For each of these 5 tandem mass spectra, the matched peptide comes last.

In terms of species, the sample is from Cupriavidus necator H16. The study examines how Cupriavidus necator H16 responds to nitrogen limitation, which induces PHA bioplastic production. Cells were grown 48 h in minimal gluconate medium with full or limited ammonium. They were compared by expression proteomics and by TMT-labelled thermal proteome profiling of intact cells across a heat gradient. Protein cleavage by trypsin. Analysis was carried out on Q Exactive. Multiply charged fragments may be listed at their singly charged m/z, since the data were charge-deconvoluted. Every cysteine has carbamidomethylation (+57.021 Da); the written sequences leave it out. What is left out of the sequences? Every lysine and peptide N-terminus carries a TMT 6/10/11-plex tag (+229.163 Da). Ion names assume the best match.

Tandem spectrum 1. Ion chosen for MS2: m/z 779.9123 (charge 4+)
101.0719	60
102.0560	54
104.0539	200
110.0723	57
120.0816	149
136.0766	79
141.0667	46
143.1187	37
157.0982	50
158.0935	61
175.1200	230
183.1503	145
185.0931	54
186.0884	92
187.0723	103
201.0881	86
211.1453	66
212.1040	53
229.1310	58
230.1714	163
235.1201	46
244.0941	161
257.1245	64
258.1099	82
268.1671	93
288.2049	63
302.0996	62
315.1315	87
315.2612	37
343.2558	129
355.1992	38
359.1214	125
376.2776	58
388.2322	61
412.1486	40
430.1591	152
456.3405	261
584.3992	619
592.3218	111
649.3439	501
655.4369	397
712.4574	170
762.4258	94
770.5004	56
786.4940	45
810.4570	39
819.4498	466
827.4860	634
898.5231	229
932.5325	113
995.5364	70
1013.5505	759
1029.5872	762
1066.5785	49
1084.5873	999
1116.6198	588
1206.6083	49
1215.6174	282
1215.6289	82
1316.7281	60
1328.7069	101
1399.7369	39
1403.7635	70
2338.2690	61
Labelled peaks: Q immonium (101.0719), E immonium (102.0560), M immonium (104.0539), F immonium (120.0816), internal SP-CO (157.0982), y1-NH3 (158.0935), y1 (175.1200), internal PL-CO (183.1503), internal SP (185.0931), internal AGG (186.0884), internal DA (187.0723), internal AE (201.0881), internal PL (211.1453), y2-NH3 (229.1310), whole tag (230.1714), internal AGD (244.0941), internal QAG (257.1245), internal ADA (258.1099), internal PLG (268.1671), internal DAD (302.0996), internal AGDA (315.1315), a1 (315.2612), b1 (343.2558), internal SPLG (355.1992), internal GDAD (359.1214), y4 (388.2322), b2 (456.3405), b3 (584.3992), y6 (592.3218), y7 (649.3439), b4 (655.4369), b5 (712.4574), y8 (762.4258), b6-NH3 (810.4570), y9 (819.4498), b6 (827.4860), b7 (898.5231), y10 (932.5325), b8-H2O (995.5364), b8 (1013.5505), y11 (1029.5872), b9-H2O (1066.5785), b9 (1084.5873), y12 (1116.6198), b10 (1215.6289), y14 (1316.7281), b11 (1328.7069), y15 (1403.7635)
Peptide call: LIQAGDADAMLAGGAESTVSPLGIGGFAAAR (prob. 0.99)
Modified residues: only the fixed ones | Mass error: +0.8 ppm | Organism: Cupriavidus necator

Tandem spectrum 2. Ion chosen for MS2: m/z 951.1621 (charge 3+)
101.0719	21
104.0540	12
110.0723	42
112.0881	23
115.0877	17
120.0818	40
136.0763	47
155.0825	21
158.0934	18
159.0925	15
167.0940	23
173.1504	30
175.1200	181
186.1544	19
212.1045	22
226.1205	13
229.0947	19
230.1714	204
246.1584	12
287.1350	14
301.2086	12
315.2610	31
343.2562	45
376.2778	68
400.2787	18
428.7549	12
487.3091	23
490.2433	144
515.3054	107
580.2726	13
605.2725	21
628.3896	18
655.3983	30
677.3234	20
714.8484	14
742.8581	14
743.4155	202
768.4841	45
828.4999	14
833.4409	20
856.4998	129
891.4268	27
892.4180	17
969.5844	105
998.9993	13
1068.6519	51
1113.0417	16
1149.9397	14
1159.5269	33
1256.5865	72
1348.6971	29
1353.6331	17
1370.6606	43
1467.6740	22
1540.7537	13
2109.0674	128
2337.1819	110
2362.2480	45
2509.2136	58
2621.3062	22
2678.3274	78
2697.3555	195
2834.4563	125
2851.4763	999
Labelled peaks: R-NH3 immonium (112.0881), F immonium (120.0818), internal GP (155.0825), y1-NH3 (158.0934), W immonium (159.0925), y1 (175.1200), internal GGP (212.1045), internal NN (229.0947), whole tag (230.1714), y2-NH3 (287.1350), a1 (315.2610), b1 (343.2562), b2 (400.2787), a3 (487.3091), y3 (490.2433), b3 (515.3054), y9-NH3(2+) (580.2726), y4 (605.2725), b4 (628.3896), y11-NH3(2+) (677.3234), y13(2+) (742.8581), b5 (743.4155), b6 (856.4998), y16(2+) (892.4180), b7 (969.5844), b8 (1068.6519), y9-NH3 (1159.5269), y10-NH3 (1256.5865), y11-NH3 (1353.6331), y11 (1370.6606), y13-NH3 (1467.6740), y19 (2109.0674), y21 (2337.1819), b21 (2362.2480), y23 (2509.2136), precursor (2851.4763)
Peptide call: LGDLDILVNNAGGPPPGNFRDWER (prob. 0.99)
Modified residues: only the fixed ones | Mass error: +1.0 ppm | Organism: Cupriavidus necator

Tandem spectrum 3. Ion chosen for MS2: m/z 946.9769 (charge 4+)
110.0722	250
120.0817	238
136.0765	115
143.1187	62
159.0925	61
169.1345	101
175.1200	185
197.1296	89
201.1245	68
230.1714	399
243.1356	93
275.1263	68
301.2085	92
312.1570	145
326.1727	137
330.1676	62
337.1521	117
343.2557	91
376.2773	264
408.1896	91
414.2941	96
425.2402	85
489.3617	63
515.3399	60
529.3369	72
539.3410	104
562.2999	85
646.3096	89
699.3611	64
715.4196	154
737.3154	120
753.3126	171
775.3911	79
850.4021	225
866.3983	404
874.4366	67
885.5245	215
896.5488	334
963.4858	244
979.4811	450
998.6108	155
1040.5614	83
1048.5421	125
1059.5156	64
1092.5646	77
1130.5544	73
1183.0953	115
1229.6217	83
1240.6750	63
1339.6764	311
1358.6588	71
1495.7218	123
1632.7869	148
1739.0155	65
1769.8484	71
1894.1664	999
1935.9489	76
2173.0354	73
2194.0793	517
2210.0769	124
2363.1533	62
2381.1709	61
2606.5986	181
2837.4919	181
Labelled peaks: H immonium (110.0722), y1 (175.1200), whole tag (230.1714), internal LES-H2O (312.1570), internal PVE (326.1727), internal LES (330.1676), internal PVEV (425.2402), internal PVEVH (562.2999), internal PVEVHH (699.3611), b4 (753.3126), b5 (866.3983), y8 (874.4366), b6 (979.4811), y10 (1059.5156), b7 (1092.5646), y11 (1130.5544), y12 (1229.6217), y13 (1358.6588), y14 (1495.7218), y15 (1632.7869), y16 (1769.8484), y20 (2194.0793)
Peptide call: SEM[Oxidation]CLILESLGIPVEVHHHEVAGQGQNEIGTR (prob. 0.90)
Modified residues: oxidation on M3 | Mass error: -2.4 ppm | Organism: Cupriavidus necator

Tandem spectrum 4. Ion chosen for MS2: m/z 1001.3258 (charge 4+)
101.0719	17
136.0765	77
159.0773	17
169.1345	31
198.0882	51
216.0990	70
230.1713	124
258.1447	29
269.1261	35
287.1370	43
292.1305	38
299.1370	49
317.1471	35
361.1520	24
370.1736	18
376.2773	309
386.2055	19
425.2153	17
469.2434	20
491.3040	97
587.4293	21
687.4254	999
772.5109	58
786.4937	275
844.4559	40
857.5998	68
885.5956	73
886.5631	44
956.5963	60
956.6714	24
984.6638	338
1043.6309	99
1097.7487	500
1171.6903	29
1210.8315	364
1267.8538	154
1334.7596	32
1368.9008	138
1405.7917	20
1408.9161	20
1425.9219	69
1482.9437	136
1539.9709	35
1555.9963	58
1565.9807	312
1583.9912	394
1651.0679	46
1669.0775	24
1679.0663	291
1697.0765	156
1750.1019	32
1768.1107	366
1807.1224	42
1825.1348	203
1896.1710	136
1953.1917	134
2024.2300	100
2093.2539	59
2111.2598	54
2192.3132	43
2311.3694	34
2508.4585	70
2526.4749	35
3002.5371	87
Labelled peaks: Q immonium (101.0719), Y immonium (136.0765), internal GT (159.0773), internal TN-H2O (198.0882), internal TN (216.0990), whole tag (230.1713), internal ASV (258.1447), internal NTA-H2O (269.1261), internal NTA (287.1370), internal YQ (292.1305), internal TNT-H2O (299.1370), internal TNT (317.1471), y1 (376.2773), internal QSAV (386.2055), y2 (491.3040), b1 (587.4293), y4 (687.4254), b3 (772.5109), y5 (786.4937), a4 (857.5998), b4 (885.5956), y7 (956.5963), a5 (956.6714), b5 (984.6638), y8 (1043.6309), b6 (1097.7487), y9 (1171.6903), b7 (1210.8315), b8 (1267.8538), y10 (1334.7596), b9 (1368.9008), y11 (1405.7917), b10 (1425.9219), b11 (1482.9437), a12 (1555.9963), b12-H2O (1565.9807), b12 (1583.9912), a13 (1669.0775), b13-H2O (1679.0663), b13 (1697.0765), b14-H2O (1750.1019), b14 (1768.1107), b15-H2O (1807.1224), b15 (1825.1348), b16 (1896.1710), b17 (1953.1917), b18 (2024.2300), b19-H2O (2093.2539), b19 (2111.2598), b20-H2O (2192.3132), b21 (2311.3694), b23-H2O (2508.4585), b23 (2526.4749)
Peptide call: KANIVIIGTGGTIAGAGASVTNTAAYQSAVVPVDK (prob. 0.99)
Modified residues: only the fixed ones | Mass error: -0.7 ppm | Organism: Cupriavidus necator

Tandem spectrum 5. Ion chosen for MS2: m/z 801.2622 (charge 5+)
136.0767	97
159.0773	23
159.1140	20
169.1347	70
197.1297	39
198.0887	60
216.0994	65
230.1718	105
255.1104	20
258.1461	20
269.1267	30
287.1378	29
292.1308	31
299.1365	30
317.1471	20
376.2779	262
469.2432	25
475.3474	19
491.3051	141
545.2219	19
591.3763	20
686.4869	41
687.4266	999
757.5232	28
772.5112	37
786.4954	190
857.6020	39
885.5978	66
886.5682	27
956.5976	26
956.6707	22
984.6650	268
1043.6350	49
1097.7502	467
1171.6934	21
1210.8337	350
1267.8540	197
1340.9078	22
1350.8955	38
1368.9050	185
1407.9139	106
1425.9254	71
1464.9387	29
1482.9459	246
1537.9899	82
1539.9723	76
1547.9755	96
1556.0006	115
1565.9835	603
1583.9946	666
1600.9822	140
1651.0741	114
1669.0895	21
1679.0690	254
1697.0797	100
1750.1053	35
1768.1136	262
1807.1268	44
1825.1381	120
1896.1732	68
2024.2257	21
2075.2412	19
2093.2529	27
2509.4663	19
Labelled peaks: Y immonium (136.0767), internal GT (159.0773), internal VP-CO (169.1347), internal VP (197.1297), internal TN-H2O (198.0887), internal TN (216.0994), whole tag (230.1718), internal ASV (258.1461), internal NTA-H2O (269.1267), internal NTA (287.1378), internal YQ (292.1308), internal TNT-H2O (299.1365), internal TNT (317.1471), y1 (376.2779), y2 (491.3051), y4 (687.4266), b3 (772.5112), y5 (786.4954), a4 (857.6020), b4 (885.5978), y7 (956.5976), a5 (956.6707), b5 (984.6650), y8 (1043.6350), b6 (1097.7502), y9 (1171.6934), b7 (1210.8337), b8 (1267.8540), a9 (1340.9078), b9-H2O (1350.8955), b9 (1368.9050), b10-H2O (1407.9139), b10 (1425.9254), b11-H2O (1464.9387), b11 (1482.9459), a12 (1556.0006), b12-H2O (1565.9835), b12 (1583.9946), a13 (1669.0895), b13-H2O (1679.0690), b13 (1697.0797), b14-H2O (1750.1053), b14 (1768.1136), b15-H2O (1807.1268), b15 (1825.1381), b16 (1896.1732), b18 (2024.2257), b19-H2O (2093.2529), b23-NH3 (2509.4663)
Peptide call: KANIVIIGTGGTIAGAGASVTNTAAYQSAVVPVDK (prob. 0.99)
Modified residues: only the fixed ones | Mass error: -0.6 ppm | Organism: Cupriavidus necator